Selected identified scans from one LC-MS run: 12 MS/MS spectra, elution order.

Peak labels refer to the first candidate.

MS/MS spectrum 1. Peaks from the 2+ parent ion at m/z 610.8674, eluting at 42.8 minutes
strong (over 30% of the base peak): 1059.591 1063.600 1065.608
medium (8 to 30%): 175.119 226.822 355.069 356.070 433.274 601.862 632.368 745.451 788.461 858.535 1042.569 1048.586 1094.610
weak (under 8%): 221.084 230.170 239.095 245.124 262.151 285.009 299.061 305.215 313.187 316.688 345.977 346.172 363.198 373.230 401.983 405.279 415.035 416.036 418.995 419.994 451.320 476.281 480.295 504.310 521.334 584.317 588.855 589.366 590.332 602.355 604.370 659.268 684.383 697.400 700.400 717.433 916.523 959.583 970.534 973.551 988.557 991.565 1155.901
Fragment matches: 175.119 = y1, 245.124 = y2-NH3, 262.151 = y2, 305.215 = cleaved tag, 313.187 = AQL internal, 346.172 = y3-NH3, 363.198 = y3, 405.279 = a1, 433.274 = b1, 476.281 = y4, 504.310 = b2, 589.366 = y5, 601.862 = precursor-H2O²⁺, 602.355 = precursor-NH3²⁺, 604.370 = a3, 632.368 = b3, 700.400 = y6-NH3, 745.451 = b4, 788.461 = y7, 858.535 = b5, 959.583 = b6
Assignment: [+304.2071]-QAQLITSR (prob. 99%)
Molecular formula: C46[13C]7H94N14[15N]2O16; Precursor neutral mass: 1219.720 Da

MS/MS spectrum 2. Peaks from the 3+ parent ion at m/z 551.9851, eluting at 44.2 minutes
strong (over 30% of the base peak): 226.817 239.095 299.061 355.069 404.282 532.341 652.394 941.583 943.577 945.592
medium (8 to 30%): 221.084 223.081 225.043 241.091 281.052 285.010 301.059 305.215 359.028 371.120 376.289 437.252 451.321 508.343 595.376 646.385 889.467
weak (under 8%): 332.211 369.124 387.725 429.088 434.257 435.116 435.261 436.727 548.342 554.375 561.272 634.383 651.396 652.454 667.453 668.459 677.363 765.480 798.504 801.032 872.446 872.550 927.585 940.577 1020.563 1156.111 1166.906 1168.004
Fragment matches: 305.215 = cleaved tag, 376.289 = a1, 404.282 = b1, 451.321 = y1, 508.343 = y2, 532.341 = b2, 595.376 = y3, 634.383 = y4-H2O, 646.385 = b3, 652.394 = y4, 765.480 = y5, 872.446 = b5-NH3, 889.467 = b5
Assignment: [+304.2071]-VQNQDLGSGK[+304.2071] (prob. 99%)
Molecular formula: C58[13C]14H122N16[15N]4O23; Precursor neutral mass: 1652.933 Da

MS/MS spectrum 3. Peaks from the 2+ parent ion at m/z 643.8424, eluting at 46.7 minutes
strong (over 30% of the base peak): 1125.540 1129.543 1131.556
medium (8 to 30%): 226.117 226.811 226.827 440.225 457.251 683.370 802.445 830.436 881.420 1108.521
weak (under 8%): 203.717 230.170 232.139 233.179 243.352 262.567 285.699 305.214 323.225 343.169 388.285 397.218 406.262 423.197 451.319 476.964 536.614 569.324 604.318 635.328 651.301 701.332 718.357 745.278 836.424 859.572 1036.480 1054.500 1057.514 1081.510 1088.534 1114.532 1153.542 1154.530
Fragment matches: 232.139 = y2, 305.214 = cleaved tag, 343.169 = y3-NH3, 406.262 = b1, 440.225 = y4-NH3, 457.251 = y4, 569.324 = b2, 604.318 = y5, 635.328 = precursor-NH3²⁺, 683.370 = b3, 701.332 = y6-NH3, 718.357 = y6, 830.436 = b4, 881.420 = y7
Assignment: [+304.2071]-TYNFPQGR (prob. 99%)
Molecular formula: C52[13C]7H88N14[15N]2O16; Precursor neutral mass: 1285.670 Da

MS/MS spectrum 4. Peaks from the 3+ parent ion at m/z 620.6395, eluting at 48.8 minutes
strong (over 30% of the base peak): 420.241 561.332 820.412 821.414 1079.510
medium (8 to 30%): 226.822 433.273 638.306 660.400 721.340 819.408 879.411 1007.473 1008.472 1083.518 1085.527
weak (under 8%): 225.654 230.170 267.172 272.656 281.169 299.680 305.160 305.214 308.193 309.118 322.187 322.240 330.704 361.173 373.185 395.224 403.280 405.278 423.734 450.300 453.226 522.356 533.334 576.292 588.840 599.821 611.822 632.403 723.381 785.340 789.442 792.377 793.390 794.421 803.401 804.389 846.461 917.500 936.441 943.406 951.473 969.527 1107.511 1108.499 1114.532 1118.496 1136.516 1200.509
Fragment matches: 305.160 = y2-NH3, 305.214 = cleaved tag, 322.187 = y2, 405.278 = a1, 433.273 = b1, 453.226 = y3, 533.334 = a2, 561.332 = b2, 632.403 = a3, 638.306 = y5, 660.400 = b3, 721.340 = y6-CH4SO, 785.340 = y6, 789.442 = b4, 792.377 = y7-CH4SO, 846.461 = b5, 879.411 = y8-CH4SO, 917.500 = b6, 943.406 = y8, 1007.473 = y10-CH4SO, 1008.472 = y10-CH4SO iso1, 1136.516 = y11-CH4SO, 1200.509 = y11
Assignment: [+304.2071]-QQVEGASAM[+15.9949]GQMFR (prob. 99%)
Molecular formula: C71[13C]7H127N21[15N]2O25S2; Precursor neutral mass: 1858.897 Da

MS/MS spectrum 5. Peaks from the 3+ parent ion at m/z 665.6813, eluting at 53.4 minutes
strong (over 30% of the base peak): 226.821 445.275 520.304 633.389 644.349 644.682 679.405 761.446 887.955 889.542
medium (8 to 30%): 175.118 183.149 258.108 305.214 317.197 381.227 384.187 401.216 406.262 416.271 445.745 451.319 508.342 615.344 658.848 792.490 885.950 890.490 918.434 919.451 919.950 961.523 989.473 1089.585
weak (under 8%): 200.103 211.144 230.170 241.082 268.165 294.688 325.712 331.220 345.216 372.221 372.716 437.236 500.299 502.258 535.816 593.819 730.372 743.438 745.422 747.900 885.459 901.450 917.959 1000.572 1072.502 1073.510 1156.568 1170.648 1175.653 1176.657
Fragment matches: 175.118 = y1, 305.214 = cleaved tag, 345.216 = b3²⁺, 372.221 = b4-NH3²⁺, 384.187 = y3-NH3, 401.216 = y3, 502.258 = y4, 615.344 = y5, 644.349 = precursor-CH4SO³⁺, 644.682 = precursor-CH4SO³⁺ iso1, 730.372 = y6, 743.438 = b4-NH3, 918.434 = y8, 989.473 = y9, 1072.502 = y10-CH4SO, 1073.510 = y10-CH4SO iso1
Assignment: [+304.2071]-RVEAVM[+15.9949]AGMDITPER (prob. 90%)
Molecular formula: C77[13C]7H144N22[15N]2O27S2; Precursor neutral mass: 1994.022 Da

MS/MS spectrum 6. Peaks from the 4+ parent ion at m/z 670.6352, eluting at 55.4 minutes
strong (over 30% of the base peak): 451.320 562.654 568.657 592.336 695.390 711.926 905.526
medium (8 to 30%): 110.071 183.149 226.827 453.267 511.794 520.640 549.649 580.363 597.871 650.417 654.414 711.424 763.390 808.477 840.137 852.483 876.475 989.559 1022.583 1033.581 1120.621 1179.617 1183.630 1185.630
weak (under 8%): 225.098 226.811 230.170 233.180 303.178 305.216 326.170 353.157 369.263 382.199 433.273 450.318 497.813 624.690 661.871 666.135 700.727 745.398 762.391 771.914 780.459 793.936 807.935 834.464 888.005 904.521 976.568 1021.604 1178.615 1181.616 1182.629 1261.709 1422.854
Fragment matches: 110.071 = imm(H), 225.098 = HS internal, 305.216 = cleaved tag, 326.170 = PLD internal, 353.157 = HSGA internal, 369.263 = b1²⁺, 451.320 = y1, 453.267 = y5²⁺, 497.813 = b4²⁺, 520.640 = b9³⁺, 549.649 = b10³⁺, 568.657 = b11³⁺, 580.363 = y2, 592.336 = b12³⁺, 597.871 = b6²⁺, 624.690 = b13³⁺, 654.414 = b7²⁺, 666.135 = precursor-H2O⁴⁺, 695.390 = y3, 700.727 = b15³⁺, 711.926 = b8²⁺, 780.459 = b9²⁺, 808.477 = y4, 852.483 = b11²⁺, 888.005 = b12²⁺, 905.526 = y5, 976.568 = y6, 1033.581 = y7, 1120.621 = y8, 1422.854 = b8
Assignment: [+304.2071]-K[+304.2071]EGATVLDHSGAPLDEK[+304.2071] (prob. 99%)
Molecular formula: C99[13C]21H198N24[15N]6O37; Precursor neutral mass: 2678.512 Da

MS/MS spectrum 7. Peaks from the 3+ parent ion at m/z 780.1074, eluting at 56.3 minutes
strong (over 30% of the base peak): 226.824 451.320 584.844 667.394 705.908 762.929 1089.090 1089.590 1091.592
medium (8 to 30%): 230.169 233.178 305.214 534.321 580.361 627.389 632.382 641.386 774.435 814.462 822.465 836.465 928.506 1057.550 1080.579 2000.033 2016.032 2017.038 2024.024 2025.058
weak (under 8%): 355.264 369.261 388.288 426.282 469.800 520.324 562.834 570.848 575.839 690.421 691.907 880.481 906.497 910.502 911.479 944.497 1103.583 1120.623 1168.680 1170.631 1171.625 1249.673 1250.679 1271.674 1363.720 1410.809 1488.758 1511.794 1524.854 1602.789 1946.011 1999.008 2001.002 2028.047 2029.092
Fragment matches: 305.214 = cleaved tag, 369.261 = b1²⁺, 426.282 = b2²⁺, 451.320 = y1, 469.800 = b3²⁺, 534.321 = b4²⁺, 575.839 = b5-H2O²⁺, 580.361 = y2, 584.844 = b5²⁺, 632.382 = b6-H2O²⁺, 641.386 = b6²⁺, 667.394 = y3, 705.908 = b7²⁺, 762.929 = b8²⁺, 774.435 = precursor-NH3³⁺, 814.462 = y4, 836.465 = b9²⁺, 910.502 = y5-H2O, 911.479 = y5-NH3, 928.506 = y5, 944.497 = b11²⁺, 1057.550 = y6, 1168.680 = b5, 1170.631 = y7, 1171.625 = y7 iso1, 1271.674 = y8, 1410.809 = b7, 1524.854 = b8
Assignment: [+304.2071]-K[+304.2071]NSETLENFSEK[+304.2071] (prob. 99%)
Molecular formula: C84[13C]21H171N19[15N]6O33; Precursor neutral mass: 2337.300 Da

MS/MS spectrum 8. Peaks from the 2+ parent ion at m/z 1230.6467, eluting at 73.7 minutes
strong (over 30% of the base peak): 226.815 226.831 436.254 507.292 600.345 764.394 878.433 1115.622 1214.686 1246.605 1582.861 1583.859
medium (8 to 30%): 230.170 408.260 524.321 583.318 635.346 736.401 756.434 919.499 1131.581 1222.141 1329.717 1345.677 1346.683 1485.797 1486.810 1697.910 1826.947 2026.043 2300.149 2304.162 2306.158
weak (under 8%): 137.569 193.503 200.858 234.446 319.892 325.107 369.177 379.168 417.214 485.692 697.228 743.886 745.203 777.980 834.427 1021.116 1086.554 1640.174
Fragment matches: 369.177 = PGVD internal, 408.260 = a1, 417.214 = PVYG internal, 436.254 = b1, 507.292 = b2, 583.318 = y5-NH3, 600.345 = y5, 635.346 = b3, 736.401 = a4, 756.434 = y7, 764.394 = b4, 878.433 = b5, 919.499 = y8, 1115.622 = y10, 1131.581 = b8, 1214.686 = y11, 1222.141 = precursor-NH3²⁺, 1246.605 = b9, 1329.717 = y12, 1345.677 = b10, 1346.683 = b10 iso1, 1485.797 = y14, 1486.810 = y14 iso1, 1582.861 = y15, 1583.859 = y15 iso1
Assignment: [+304.2071]-MAQENPGVDVPVYGVPINTR (prob. 99%)
Molecular formula: C102[13C]7H175N27[15N]2O33S; Precursor neutral mass: 2459.279 Da

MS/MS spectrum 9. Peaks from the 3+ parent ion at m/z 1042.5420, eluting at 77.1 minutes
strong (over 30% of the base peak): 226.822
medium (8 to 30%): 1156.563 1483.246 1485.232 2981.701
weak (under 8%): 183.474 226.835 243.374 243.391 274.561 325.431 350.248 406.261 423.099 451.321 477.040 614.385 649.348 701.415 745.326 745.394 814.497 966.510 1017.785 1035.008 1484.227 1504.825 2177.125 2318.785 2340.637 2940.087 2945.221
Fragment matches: 406.261 = b1, 451.321 = y1, 614.385 = y2, 649.348 = b4, 701.415 = y3, 814.497 = y4, 966.510 = b7, 1035.008 = b18²⁺, 1156.563 = b21²⁺
Assignment: [+304.2071]-TGADFAVMSGGGIRDSIEAGDISYK[+304.2071] (prob. 90%)
Molecular formula: C123[13C]14H219N31[15N]4O45S; Precursor neutral mass: 3124.604 Da

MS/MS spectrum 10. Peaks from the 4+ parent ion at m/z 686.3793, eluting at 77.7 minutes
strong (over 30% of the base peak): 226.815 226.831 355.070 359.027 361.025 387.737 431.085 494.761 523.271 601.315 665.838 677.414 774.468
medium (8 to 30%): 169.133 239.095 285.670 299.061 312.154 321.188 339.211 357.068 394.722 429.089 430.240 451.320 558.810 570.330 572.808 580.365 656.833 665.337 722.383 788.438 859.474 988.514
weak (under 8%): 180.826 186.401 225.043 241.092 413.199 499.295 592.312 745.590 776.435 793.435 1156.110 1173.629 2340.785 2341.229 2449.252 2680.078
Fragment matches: 285.670 = b3²⁺, 312.154 = PVD internal, 321.188 = b4²⁺, 339.211 = y3²⁺, 387.737 = y4²⁺, 394.722 = b5²⁺, 430.240 = b6²⁺, 451.320 = y1, 494.761 = b7²⁺, 499.295 = b2, 523.271 = b8²⁺, 570.330 = b3, 572.808 = b9²⁺, 580.365 = y2, 592.312 = b10-H2O²⁺, 601.315 = b10²⁺, 656.833 = b11-H2O²⁺, 665.838 = b11²⁺, 677.414 = y3, 722.383 = b12²⁺, 774.468 = y4, 788.438 = b5, 859.474 = b6, 988.514 = b7
Assignment: [+304.2071]-GHAAFAEGVGEILTPVDPPEK[+304.2071] (prob. 99%)
Molecular formula: C112[13C]14H198N26[15N]4O37; Precursor neutral mass: 2741.488 Da

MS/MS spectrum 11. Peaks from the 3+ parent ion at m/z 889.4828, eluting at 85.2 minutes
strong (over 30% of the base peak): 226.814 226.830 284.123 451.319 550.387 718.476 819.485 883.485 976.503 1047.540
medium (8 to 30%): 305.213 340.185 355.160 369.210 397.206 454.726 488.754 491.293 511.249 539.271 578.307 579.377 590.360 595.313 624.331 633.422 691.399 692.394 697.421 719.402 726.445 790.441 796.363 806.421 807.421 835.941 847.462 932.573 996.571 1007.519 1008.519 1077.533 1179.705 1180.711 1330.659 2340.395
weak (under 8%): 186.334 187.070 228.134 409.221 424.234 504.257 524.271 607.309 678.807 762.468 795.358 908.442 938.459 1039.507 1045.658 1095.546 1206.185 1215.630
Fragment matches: 187.070 = GE internal, 228.134 = IN internal, 284.123 = PAD internal, 305.213 = cleaved tag, 355.160 = GEAP internal, 397.206 = PADI internal, 451.319 = y1, 491.293 = b1, 511.249 = PADIN internal, 550.387 = y2, 590.360 = b2, 624.331 = PADINL internal, 633.422 = y3-CH4SO, 697.421 = y3, 719.402 = b3, 762.468 = y4-CH4SO, 790.441 = b4, 819.485 = y5-CH4SO, 847.462 = b5, 883.485 = y5, 932.573 = y6-CH4SO, 976.503 = b6, 996.571 = y6, 1045.658 = y7-CH4SO, 1047.540 = b7, 1215.630 = b9, 1330.659 = b10
Assignment: [+304.2071]-WVEAGEAPADINLLGEM[+15.9949]VK[+304.2071] (prob. 99%)
Molecular formula: C107[13C]14H194N24[15N]4O36S; Precursor neutral mass: 2665.427 Da

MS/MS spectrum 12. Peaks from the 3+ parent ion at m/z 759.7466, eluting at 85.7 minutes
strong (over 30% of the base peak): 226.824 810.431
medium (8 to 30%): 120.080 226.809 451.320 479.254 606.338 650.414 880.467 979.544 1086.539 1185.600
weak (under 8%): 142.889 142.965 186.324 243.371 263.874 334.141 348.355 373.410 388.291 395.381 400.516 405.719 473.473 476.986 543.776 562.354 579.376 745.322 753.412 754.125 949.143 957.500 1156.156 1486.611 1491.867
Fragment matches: 120.080 = imm(F), 334.141 = GFE internal, 451.320 = y1, 562.354 = y2-NH3, 579.376 = y2, 606.338 = b3, 650.414 = y3, 753.412 = b4, 810.431 = b5, 880.467 = y5, 957.500 = b6, 979.544 = y6, 1086.539 = b7, 1185.600 = b8
Assignment: [+304.2071]-AETFGFEVIVDDAQK[+304.2071] (prob. 99%)
Molecular formula: C91[13C]14H163N19[15N]4O32; Precursor neutral mass: 2276.218 Da

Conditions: Digestion: trypsin. Instrument = Orbitrap Fusion Lumos.